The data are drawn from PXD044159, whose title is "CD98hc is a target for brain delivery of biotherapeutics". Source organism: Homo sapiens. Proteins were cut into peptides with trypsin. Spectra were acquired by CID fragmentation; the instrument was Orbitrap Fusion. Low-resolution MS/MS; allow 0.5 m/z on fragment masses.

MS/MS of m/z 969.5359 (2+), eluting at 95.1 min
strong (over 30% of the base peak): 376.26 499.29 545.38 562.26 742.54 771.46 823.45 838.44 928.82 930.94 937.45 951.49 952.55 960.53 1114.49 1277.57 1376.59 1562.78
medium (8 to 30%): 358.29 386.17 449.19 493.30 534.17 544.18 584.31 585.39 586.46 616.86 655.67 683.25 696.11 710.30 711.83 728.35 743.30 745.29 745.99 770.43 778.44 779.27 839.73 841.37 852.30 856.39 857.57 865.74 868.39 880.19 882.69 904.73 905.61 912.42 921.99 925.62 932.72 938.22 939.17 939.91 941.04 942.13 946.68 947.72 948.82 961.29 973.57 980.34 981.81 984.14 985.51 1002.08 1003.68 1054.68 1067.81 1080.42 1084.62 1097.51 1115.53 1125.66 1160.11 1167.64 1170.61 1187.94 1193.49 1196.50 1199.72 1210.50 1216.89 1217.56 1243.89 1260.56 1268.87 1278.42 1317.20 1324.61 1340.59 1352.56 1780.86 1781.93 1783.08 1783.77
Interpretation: YVWLVYEQDRPLK(+229.16)
Conf.: 99%
Close rivals: none
Elemental formula: C90[13C]4H141N20[15N]O23
Matched intensity: 29%
Bonds covered: 10 of 12
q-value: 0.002
Source protein: Phosphatidylethanolamine-binding protein 1 (PEBP1, P30086)
Protein positions: 120-132
Precursor neutral mass: 1937.057 Da
Order not shown by the fragments: Y1-V2, P11-L12
Annotated peaks: 376.26 y1, 586.46 y3, 742.54 y4, 857.57 y5, 985.51 y6, 493.30 y6²⁺, 1114.49 y7, 1277.57 y8, 1376.59 y9, 838.44 y11²⁺, 449.19 b3, 562.26 b4, 1196.50 b9, 1352.56 b10, 1562.78 b12, 358.29 y1-H2O, 544.18 b4-H2O, 960.53 precursor-H2O²⁺, 1115.53 y7 isotope, 1278.42 y8 isotope